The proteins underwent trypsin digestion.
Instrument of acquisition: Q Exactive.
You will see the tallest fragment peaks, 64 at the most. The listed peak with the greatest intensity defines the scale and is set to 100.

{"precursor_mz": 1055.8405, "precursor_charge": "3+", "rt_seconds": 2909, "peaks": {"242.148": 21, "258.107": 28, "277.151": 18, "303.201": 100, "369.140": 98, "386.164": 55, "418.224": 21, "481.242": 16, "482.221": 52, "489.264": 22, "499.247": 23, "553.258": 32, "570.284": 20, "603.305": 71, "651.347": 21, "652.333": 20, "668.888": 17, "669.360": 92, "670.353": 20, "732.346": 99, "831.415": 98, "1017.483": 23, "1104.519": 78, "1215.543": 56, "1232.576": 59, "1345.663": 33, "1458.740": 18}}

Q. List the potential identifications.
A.
1. QEQLAVTNNDENSTYLIQSWVENADGVK [99%]

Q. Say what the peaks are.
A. 303.201: y3, 418.224: y4, 489.264: y5, 603.305: y6, 732.346: y7, 831.415: y8, 1017.483: y9, 1104.519: y10, 1232.576: y11, 1345.663: y12, 1458.740: y13, 258.107: b2, 386.164: b3, 499.247: b4, 570.284: b5, 369.140: b3-NH3, 481.242: b4-H2O, 482.221: b4-NH3, 553.258: b5-NH3, 651.347: b6-H2O, 242.148: internal QL, 277.151: internal YL

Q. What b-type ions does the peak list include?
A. b2, b3, b4 and b5.

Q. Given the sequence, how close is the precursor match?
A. The expected m/z is 1055.8372, making the error +3.1 ppm.

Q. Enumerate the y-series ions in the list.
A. y3, y4, y5, y6, y7, y8, y9, y10, y11, y12 and y13.